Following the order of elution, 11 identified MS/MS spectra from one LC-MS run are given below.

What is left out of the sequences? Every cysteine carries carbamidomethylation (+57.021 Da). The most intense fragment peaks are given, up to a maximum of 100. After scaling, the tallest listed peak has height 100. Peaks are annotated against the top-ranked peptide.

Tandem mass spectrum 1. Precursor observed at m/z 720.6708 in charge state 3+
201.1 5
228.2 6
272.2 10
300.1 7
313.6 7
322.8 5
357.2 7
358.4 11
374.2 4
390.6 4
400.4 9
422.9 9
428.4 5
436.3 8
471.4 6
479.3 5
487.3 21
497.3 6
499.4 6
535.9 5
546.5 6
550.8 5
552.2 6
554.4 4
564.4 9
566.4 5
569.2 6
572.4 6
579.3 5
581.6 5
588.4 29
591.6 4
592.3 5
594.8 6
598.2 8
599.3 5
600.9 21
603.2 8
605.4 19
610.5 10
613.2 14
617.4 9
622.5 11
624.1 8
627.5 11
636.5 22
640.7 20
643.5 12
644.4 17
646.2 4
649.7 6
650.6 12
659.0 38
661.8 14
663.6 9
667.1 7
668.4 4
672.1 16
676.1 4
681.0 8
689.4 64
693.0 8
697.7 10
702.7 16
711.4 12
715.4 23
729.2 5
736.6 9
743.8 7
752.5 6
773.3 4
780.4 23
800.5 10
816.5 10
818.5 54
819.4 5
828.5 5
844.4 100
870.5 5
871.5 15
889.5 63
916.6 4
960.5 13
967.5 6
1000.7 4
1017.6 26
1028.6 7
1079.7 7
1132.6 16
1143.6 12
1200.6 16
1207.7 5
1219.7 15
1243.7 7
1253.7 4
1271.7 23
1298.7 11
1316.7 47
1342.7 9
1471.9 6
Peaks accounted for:
mz,ion
228.2,b2+
272.2,y2+
322.8,b6++
358.4,b7++
400.4,y3+
422.9,b8++
471.4,b9++
479.3,b5-H2O+
487.3,y4+
497.3,b5+
572.4,b11++
588.4,y5+
600.9,b12++
610.5,y12++
636.5,b13++
644.4,b6+
659.0,y13++
672.1,b14++
689.4,y6+
715.4,b7+
736.6,b15++
800.5,y7-H2O+
816.5,a8+
818.5,y7+
819.4,y7+ iso1
828.5,b17-H2O++
844.4,b8+
871.5,y8-H2O+
889.5,y8+
960.5,y9+
1017.6,y10+
1028.6,b10+
1132.6,y11+
1143.6,b11+
1200.6,b12+
1219.7,y12+
1271.7,b13+
1316.7,y13+
1342.7,b14+
1471.9,b15+
Peptide matches:
1. ARPATM[Oxidation]AEPSDGAAETTSQPR [99%]
Precursor mass error: -0.3 ppm
Intensity explained: 63%
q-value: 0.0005

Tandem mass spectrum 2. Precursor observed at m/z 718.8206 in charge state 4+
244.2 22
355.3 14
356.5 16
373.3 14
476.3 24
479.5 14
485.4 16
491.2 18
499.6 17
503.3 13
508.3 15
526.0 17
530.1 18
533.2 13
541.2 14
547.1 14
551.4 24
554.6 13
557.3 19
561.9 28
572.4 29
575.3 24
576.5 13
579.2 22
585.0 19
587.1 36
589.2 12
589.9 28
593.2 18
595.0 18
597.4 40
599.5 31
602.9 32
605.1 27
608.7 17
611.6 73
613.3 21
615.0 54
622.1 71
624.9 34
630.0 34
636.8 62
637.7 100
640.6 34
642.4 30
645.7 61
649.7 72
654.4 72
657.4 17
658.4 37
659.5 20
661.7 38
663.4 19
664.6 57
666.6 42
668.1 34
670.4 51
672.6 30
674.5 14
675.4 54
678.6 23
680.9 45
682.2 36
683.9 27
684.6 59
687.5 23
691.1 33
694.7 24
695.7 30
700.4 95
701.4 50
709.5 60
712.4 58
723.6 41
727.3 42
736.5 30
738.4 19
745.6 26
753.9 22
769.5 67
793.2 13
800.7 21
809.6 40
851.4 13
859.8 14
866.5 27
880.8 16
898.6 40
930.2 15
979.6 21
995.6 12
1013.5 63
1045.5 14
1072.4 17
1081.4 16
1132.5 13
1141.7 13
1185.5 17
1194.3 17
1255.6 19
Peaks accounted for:
mz,ion
244.2,y2+
355.3,y3-H2O+
373.3,y3+
597.4,b5+
694.7,b12++
712.4,y6+ or b6+
745.6,b13++
769.5,y7+
809.6,b14++
866.5,b15++
898.6,y8+
1013.5,y9+
1141.7,y10+
1255.6,y11+
Peptide matches:
1. KQPDKDETDEDSTQNQDEGPEIEPK [99%]
Precursor mass error: +0.1 ppm
Intensity explained: 15%
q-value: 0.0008

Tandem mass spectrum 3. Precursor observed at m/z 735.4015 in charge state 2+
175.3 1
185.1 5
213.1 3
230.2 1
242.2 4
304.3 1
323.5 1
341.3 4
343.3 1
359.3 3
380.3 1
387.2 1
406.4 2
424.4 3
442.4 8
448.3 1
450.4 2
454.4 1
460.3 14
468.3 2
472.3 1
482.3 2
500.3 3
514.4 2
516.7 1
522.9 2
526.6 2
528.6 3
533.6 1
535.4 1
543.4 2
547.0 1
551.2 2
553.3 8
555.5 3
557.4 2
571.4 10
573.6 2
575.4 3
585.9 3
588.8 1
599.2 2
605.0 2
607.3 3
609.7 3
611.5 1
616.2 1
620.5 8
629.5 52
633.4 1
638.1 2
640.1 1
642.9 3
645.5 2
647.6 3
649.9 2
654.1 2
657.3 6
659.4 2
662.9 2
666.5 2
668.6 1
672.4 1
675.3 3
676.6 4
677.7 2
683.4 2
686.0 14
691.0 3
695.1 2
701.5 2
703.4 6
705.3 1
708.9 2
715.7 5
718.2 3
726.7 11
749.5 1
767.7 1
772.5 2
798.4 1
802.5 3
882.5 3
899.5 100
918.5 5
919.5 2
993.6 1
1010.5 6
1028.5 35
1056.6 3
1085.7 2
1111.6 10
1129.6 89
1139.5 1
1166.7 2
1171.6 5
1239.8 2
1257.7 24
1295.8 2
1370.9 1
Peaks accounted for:
mz,ion
185.1,a2+
213.1,b2+
341.3,b3+
424.4,b4-H2O+
442.4,b4+
450.4,y8++
460.3,y4+
543.4,a5+
553.3,b5-H2O+
571.4,b5+
575.4,y5+
629.5,y11++
686.0,y12++
703.4,y6+
726.7,prec-H2O++
802.5,y7+
882.5,y8-NH3+
899.5,y8+
1028.5,y9+
1111.6,y10-H2O+
1129.6,y10+
1166.7,b11+
1239.8,y11-H2O+
1257.7,y11+
Peptide matches:
1. VLKTEPVQDGVER [99%]
Precursor mass error: -0.1 ppm
Intensity explained: 72%
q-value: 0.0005

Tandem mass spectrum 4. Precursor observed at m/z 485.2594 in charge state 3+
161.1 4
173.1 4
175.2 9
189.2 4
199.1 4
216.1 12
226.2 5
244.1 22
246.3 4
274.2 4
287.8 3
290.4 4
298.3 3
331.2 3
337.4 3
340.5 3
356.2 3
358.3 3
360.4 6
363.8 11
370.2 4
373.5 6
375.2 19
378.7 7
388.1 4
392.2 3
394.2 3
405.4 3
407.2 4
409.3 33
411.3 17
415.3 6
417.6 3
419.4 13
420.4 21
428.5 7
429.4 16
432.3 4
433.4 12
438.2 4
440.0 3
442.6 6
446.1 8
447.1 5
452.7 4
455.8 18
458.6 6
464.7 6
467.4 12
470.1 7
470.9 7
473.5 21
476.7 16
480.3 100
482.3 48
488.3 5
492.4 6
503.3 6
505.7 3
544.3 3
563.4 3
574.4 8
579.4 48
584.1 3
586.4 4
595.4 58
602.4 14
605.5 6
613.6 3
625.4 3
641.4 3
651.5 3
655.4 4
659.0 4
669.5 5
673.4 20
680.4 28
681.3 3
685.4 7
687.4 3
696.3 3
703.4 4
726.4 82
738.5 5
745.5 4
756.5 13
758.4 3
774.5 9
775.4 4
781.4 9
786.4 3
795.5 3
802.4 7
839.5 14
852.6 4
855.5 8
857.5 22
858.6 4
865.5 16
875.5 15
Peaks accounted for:
mz,ion
161.1,a2+
175.2,y1+
189.2,b2+
246.3,y2+
409.3,y3+
429.4,b9-H2O++
432.3,b4+
467.4,y9-H2O++
476.7,y9++
480.3,y4+
503.3,b5+
579.4,y5+
602.4,b6+
673.4,b7+
680.4,y6+
681.3,y6+ iso1
774.5,b8+
775.4,b8+ iso1
781.4,y7+
852.6,y8+
857.5,b9-H2O+
858.6,b9-H2O+ iso1
875.5,b9+
Peptide matches:
1. TSDKAVATTVAYAR [99%]
Precursor mass error: -0.6 ppm
Intensity explained: 37%
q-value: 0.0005

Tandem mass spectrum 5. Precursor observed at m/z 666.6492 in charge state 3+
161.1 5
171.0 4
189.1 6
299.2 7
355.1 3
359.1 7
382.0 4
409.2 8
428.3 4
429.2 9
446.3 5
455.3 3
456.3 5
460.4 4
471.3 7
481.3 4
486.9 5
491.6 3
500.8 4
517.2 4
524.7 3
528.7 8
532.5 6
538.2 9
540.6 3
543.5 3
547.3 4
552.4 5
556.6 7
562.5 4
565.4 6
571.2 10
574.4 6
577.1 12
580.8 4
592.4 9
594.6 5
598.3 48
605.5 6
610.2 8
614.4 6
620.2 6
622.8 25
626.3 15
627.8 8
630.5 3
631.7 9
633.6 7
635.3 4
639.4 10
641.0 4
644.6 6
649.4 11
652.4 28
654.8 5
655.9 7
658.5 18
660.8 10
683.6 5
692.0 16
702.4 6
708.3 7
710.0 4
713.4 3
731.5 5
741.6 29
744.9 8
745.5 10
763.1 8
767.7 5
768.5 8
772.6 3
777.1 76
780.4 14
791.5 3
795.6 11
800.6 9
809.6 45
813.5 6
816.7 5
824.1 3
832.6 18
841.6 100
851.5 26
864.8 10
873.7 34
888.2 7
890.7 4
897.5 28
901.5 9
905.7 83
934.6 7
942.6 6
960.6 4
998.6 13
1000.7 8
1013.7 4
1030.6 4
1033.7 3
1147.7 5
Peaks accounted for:
mz,ion
161.1,a2+
189.1,b2+
299.2,b3-H2O+
409.2,y3+
428.3,b4-H2O+
429.2,b4-NH3+
446.3,b4+
500.8,b9++
517.2,b5+
538.2,y4+
574.4,b10++
598.3,b6-H2O+ or y15-H2O+++
652.4,y5+
660.8,prec-H2O+++
692.0,y11++
741.6,y12++
772.6,b7+
777.1,y13++
780.4,y6+
795.6,b14++
832.6,y14-H2O++
841.6,y14++
851.5,y7+
901.5,b8+
905.7,y15++
998.6,y8+
1000.7,b9+
1147.7,b10+
Peptide matches:
1. STQEAVREVM[Oxidation]AQNEAYR [99%]
Precursor mass error: -0.7 ppm
Intensity explained: 51%
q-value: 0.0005

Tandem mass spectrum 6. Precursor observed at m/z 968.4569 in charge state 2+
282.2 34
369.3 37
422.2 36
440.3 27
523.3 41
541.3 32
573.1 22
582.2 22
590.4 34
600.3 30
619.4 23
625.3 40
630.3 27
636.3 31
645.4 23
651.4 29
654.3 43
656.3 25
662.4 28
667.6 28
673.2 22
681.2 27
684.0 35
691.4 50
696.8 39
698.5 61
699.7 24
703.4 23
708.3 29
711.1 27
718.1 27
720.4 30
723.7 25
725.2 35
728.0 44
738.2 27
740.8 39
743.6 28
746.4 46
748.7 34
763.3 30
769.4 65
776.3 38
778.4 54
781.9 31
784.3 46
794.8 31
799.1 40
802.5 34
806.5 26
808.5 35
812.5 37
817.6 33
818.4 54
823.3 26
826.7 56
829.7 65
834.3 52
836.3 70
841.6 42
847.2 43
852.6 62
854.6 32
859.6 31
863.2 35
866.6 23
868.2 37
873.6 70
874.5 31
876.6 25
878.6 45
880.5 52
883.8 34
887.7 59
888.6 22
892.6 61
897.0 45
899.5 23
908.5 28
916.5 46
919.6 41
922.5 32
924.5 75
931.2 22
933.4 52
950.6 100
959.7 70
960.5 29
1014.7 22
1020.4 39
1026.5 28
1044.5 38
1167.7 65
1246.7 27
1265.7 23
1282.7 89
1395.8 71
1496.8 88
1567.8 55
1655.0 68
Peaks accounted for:
mz,ion
282.2,b3+
369.3,b4+
440.3,b5+
523.3,b6-H2O+
541.3,b6+
590.4,y6+
654.3,b7+
691.4,y7+
698.5,y13++
769.4,b8+
778.4,y8+
892.6,y9+
916.5,b9+
931.2,y18-H2O++
959.7,prec-H2O++
1026.5,b10-H2O+
1044.5,b10+
1167.7,y11+
1265.7,y12-NH3+
1282.7,y12+
1395.8,y13+
1496.8,y14+
1567.8,y15+
1655.0,y16+
Peptide matches:
1. GSHSATLDFQNSTSGEVAK [99%]
Precursor mass error: +1.2 ppm
Intensity explained: 30%
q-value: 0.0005

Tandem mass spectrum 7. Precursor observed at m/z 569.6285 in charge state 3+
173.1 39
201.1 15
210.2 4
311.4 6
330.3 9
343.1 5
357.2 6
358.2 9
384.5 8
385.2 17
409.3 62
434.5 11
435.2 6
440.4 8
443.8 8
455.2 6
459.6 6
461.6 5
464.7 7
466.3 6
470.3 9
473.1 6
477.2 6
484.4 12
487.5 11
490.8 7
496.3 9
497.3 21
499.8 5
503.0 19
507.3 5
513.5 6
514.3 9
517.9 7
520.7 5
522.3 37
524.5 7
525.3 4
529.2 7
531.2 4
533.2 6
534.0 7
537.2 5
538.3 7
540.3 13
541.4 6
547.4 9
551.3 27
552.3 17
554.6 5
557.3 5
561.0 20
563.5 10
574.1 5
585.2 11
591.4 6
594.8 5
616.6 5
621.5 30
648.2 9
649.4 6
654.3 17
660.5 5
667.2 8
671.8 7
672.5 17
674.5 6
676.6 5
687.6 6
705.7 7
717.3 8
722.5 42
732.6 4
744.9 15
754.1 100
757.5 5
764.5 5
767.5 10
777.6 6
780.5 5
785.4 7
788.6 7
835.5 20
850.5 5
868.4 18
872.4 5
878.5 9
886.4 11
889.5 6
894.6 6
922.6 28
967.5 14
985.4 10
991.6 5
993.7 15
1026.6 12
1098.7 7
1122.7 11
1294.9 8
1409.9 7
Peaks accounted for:
mz,ion
173.1,a2+
201.1,b2+
409.3,y3+
470.3,b5+
484.4,b10-H2O++
497.3,y9++ or y14-H2O+++
503.0,y14+++
522.3,y4+
557.3,a6+
585.2,b6+
621.5,y5+
648.2,y12++
722.5,y6+
744.9,y14-H2O++
754.1,y14++
785.4,b8+
835.5,y7+
872.4,b9+
922.6,y8+
985.4,b10+
993.7,y9+
1122.7,y10+
1294.9,y12+
1409.9,y13+
Peptide matches:
1. TVPDGDEASLTVLPHR [99%]
Precursor mass error: +0.1 ppm
Intensity explained: 47%
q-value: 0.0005

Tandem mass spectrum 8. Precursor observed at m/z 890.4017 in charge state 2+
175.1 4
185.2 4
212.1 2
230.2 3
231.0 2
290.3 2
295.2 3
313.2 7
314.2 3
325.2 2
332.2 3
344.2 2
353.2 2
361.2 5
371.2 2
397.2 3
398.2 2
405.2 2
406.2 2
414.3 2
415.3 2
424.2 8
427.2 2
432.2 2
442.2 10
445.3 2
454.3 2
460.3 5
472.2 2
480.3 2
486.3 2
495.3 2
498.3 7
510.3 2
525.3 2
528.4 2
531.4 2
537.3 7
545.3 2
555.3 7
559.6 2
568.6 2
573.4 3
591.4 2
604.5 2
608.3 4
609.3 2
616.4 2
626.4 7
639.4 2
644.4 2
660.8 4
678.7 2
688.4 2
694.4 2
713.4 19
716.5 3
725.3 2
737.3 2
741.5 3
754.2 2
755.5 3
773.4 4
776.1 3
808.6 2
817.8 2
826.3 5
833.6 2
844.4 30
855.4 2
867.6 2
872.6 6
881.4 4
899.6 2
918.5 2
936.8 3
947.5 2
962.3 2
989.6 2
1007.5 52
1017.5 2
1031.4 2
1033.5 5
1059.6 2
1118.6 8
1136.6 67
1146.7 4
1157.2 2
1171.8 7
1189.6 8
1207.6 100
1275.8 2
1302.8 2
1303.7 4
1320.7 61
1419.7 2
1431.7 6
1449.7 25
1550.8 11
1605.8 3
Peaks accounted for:
mz,ion
175.1,y1+
230.2,b3+
290.3,y2+
313.2,b4-H2O+
344.2,y3-NH3+
361.2,y3+
442.2,b5-H2O+
460.3,b5+
498.3,y4+
555.3,b6-H2O+
573.4,b6+
604.5,y10++
608.3,y5-H2O+
644.4,b7+
713.4,y6+
725.3,y12++
755.5,b8-H2O+
773.4,b8+
844.4,y7+
881.4,prec-H2O++
918.5,b9-H2O+
989.6,y8-H2O+
1007.5,y8+
1118.6,y9-H2O+
1136.6,y9+
1189.6,y10-H2O+
1207.6,y10+
1303.7,y11-NH3+
1320.7,y11+
1419.7,b13+
1431.7,y12-H2O+
1449.7,y12+
1550.8,y13+
1605.8,b15+
Peptide matches:
1. GATTELAEYMSQHADR [99%]
Precursor mass error: -0.3 ppm
Intensity explained: 74%
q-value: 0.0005

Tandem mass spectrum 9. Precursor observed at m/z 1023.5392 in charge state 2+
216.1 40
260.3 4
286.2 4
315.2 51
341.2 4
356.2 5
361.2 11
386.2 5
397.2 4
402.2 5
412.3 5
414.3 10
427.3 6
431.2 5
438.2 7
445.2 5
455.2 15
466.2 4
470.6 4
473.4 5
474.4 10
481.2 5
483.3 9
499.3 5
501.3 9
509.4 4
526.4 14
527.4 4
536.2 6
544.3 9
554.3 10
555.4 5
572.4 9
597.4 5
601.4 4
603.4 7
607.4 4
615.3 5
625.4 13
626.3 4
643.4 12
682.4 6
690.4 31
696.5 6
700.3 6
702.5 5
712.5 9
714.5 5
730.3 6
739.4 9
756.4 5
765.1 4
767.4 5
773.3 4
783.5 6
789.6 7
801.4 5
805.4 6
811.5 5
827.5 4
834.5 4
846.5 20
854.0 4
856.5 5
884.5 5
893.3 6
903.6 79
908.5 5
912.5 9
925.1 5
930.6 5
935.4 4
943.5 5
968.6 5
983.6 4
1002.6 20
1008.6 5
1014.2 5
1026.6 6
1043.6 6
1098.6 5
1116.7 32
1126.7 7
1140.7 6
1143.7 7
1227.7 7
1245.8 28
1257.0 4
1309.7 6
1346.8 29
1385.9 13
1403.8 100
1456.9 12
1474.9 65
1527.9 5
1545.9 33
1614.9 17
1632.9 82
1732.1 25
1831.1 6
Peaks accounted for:
mz,ion
216.1,b2+
260.3,y2+
315.2,b3+
361.2,y3+
386.2,a4+
397.2,b4-NH3+
414.3,b4+
473.4,a5+
474.4,y4+
483.3,b5-H2O+
501.3,b5+
544.3,a6+
554.3,b6-H2O+
572.4,b6+
603.4,y5+
615.3,a7+
625.4,b7-H2O+
643.4,b7+
682.4,b8-H2O+
690.4,y6+
700.3,b8+
702.5,y14++
783.5,b9-H2O+
789.6,y7+
801.4,b9+
846.5,y8+
903.6,y9+
912.5,b10-H2O+
930.6,b10+
1002.6,y10+
1026.6,b11-H2O+
1098.6,y11-H2O+
1116.7,y11+
1126.7,b12-NH3+
1143.7,b12+
1227.7,y12-H2O+
1245.8,y12+
1346.8,y13+
1403.8,y14+
1456.9,y15-H2O+
1474.9,y15+
1527.9,y16-H2O+
1545.9,y16+
1614.9,y17-H2O+
1632.9,y17+
1732.1,y18+
1831.1,y19+
Peptide matches:
1. SQVVSAAGTENVGGVSEITIK [99%]
Precursor mass error: -0.1 ppm
Intensity explained: 75%
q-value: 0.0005

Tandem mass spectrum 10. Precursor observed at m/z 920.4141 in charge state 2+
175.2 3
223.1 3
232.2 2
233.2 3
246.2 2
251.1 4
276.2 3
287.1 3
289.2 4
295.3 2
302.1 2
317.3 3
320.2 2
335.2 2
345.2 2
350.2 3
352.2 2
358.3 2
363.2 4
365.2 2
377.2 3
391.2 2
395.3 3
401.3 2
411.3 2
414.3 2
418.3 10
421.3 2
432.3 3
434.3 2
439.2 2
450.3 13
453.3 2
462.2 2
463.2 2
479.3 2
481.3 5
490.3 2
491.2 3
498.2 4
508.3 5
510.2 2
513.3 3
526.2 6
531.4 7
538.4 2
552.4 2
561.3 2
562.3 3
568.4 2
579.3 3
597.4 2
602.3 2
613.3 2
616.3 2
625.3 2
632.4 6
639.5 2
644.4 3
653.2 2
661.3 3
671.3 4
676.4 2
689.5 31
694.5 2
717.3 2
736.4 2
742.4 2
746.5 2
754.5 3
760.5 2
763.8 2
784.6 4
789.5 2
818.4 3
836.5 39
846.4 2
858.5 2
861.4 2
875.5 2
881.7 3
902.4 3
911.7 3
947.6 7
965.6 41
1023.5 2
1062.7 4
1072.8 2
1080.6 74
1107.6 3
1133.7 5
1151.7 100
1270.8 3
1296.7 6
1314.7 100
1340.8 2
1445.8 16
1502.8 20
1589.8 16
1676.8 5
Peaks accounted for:
mz,ion
175.2,y1+
223.1,a2+
233.2,b2-H2O+
246.2,y2+
251.1,b2+
317.3,y3+
320.2,b3-H2O+
377.2,b4-H2O+
395.3,b4+
401.3,y4-NH3+
418.3,y4+
498.2,a5+
508.3,b5-H2O+
513.3,y5-H2O+
526.2,b5+
531.4,y5+
632.4,y6+
661.3,a6+
671.3,b6-H2O+
689.5,y7+
818.4,y8-H2O+
836.5,y8+
911.7,prec-H2O++
947.6,y9-H2O+
965.6,y9+
1062.7,y10-H2O+
1080.6,y10+
1151.7,y11+
1296.7,y12-H2O+
1314.7,y12+
1445.8,y13+
1502.8,y14+
1589.8,y15+
1676.8,y16+
Peptide matches:
1. YSSGMYADEFGTITAAR [99%]
Precursor mass error: -0.5 ppm
Intensity explained: 76%
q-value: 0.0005

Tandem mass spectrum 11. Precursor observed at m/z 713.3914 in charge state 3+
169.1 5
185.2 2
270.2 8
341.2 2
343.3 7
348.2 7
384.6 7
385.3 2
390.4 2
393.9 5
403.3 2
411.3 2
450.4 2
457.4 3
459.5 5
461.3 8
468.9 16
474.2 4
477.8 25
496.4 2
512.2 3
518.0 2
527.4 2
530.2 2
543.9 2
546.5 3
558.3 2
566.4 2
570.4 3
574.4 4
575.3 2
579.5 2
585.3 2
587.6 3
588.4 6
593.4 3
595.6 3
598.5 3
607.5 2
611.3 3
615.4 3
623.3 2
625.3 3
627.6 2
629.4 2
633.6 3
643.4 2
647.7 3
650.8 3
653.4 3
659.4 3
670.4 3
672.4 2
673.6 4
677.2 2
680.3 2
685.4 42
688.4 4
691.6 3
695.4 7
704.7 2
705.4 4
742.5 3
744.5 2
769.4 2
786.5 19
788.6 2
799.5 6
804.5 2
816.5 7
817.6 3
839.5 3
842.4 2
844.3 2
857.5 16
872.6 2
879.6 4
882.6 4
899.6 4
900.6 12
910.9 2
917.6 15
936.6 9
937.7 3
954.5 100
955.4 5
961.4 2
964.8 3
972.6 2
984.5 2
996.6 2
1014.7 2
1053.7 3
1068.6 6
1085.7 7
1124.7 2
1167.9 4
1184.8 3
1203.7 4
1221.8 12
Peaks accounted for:
mz,ion
348.2,b3+
461.3,b4+
468.9,y9-H2O++
477.8,y9++
527.4,y10++
570.4,y5-H2O+
574.4,b5+
588.4,y5+
685.4,y6+
688.4,b6+
769.4,y7-NH3+
786.5,y7+
799.5,b7-NH3+
816.5,b7+
817.6,b7+ iso1
857.5,y8+
899.6,b8-H2O+
900.6,b8-NH3+
917.6,b8+
936.6,y9-H2O+
937.7,y9-H2O+ iso1
954.5,y9+
955.4,y9+ iso1
1053.7,y10+
1085.7,b10+
1184.8,b11+
1221.8,y12+
Peptide matches:
1. ALYLLNQTPAVPATPENLGR [99%]
Precursor mass error: -0.4 ppm
Intensity explained: 62%
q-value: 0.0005

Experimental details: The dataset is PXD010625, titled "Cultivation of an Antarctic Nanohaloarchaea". The study cultivates the Antarctic nanohaloarchaeon Candidatus Nanohaloarchaeum antarcticus and shows it depends on the haloarchaeal host Halorubrum lacusprofundi. Proteomics of an enrichment co-culture rich in the nanohaloarchaeon assessed its metabolic pathways and the very large SPEARE protein. Protein from one culture was separated by gel electrophoresis into molecular-weight slices, and each slice was analysed. Conditions of this sample: run type: fraction series; organism: Candidatus Nanohaloarchaeum antarcticus with Halorubrum lacusprofundi (enrichment co-culture); material: cells (whole cell protein extract); extract: SDS-PAGE gel slice, in-gel trypsin digest; fraction: gel slice 175-315 kDa. Digestion protease: trypsin. Mass spectrometer: Orbitrap Fusion Lumos. Fragment tolerance: 0.5 m/z.